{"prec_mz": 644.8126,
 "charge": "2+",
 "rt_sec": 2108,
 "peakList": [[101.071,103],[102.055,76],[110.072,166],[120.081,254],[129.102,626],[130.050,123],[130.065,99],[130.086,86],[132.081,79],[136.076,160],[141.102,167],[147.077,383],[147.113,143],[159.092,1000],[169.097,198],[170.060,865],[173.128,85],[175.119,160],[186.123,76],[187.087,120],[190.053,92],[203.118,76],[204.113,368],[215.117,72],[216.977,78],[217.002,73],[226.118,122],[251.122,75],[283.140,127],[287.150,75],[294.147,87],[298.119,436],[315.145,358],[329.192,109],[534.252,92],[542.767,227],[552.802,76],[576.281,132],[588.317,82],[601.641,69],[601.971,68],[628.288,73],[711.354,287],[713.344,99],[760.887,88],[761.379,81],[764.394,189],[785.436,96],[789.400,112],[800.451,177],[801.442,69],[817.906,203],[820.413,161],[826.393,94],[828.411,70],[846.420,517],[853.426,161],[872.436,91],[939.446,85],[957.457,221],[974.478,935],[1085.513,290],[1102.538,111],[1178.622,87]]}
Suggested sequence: WQQGGRPQGFQ
Match probability: 0.99
Mods: none | Chemical formula: C57H81N19O16 | Mass error: -0.2 ppm | Cleavages seen: 7 of 10 | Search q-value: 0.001 | Peptide ends: one end was not made by the enzyme | Order not shown by the fragments: G5-R6, P7-G9
Interpreted peaks:
* 101.071 = imm. Q
* 120.081 = imm. F
* 130.050 = y1-NH3
* 147.077 = y1
* 159.092 = imm. W
* 226.118 = PQ internal
* 283.140 = PQG internal
* 287.150 = a2
* 294.147 = y2
* 298.119 = b2-NH3
* 315.145 = b2
* 576.281 = y5
* 713.344 = b6
* 789.400 = y7
* 846.420 = y8
* 957.457 = y9-NH3
* 974.478 = y9
* 1085.513 = y10-NH3
* 1102.538 = y10

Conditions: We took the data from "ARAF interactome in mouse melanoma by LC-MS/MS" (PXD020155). Sample source (organism): Mus musculus. Experimental condition: strain: NRAS-mutated mouse melanoma cells; material: cultured melanoma cells; medium: HAM F-12 with 10% fetal bovine serum; extract: anti-ARAF immunoprecipitation, on-bead tryptic digest. The protease here was trypsin. The peptide ions were fragmented by HCD; the mass spectrometer was Q Exactive HF-X.